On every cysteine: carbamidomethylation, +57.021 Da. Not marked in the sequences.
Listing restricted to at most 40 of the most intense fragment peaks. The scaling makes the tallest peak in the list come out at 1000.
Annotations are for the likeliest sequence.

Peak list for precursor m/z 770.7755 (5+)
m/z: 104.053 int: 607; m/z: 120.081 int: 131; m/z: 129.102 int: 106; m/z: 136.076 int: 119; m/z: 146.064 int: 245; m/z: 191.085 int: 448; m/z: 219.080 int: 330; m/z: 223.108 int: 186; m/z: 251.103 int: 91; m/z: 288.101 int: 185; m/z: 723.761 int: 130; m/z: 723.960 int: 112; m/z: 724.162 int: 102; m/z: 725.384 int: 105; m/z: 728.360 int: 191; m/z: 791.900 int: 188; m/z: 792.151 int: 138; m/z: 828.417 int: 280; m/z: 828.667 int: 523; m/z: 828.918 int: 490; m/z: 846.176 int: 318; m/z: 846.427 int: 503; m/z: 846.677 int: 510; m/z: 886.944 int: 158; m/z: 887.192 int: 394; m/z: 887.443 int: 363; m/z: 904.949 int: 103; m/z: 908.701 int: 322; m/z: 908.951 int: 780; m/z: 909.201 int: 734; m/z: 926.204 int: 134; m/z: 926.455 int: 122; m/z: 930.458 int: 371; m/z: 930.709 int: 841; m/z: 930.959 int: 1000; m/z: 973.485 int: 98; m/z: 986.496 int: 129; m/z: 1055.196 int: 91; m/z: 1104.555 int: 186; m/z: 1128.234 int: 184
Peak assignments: y6 (725.38) | y8 (986.50) | y13++ (728.36) | y23+++ (930.46) | y26+++ (1055.20) | b2 (219.08) | y1-H2O (129.10) | b3-H2O (288.10) | a2 (191.09) | imm(M) (104.05) | imm(F) (120.08) | imm(Y) (136.08)
Candidates, best first: {"MSSYAFFVQTCREEHKKKHPDASVNFSEFSKK": 0.60}

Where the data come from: Taxonomy: Homo sapiens. The sample: strain: K562; material: cytoplasmic fraction; extract: total protein; method: nanoLC-MS/MS Q Exactive Plus, data-dependent; fraction: unfractionated. Proteins were digested with trypsin. Fragment ions were generated by HCD.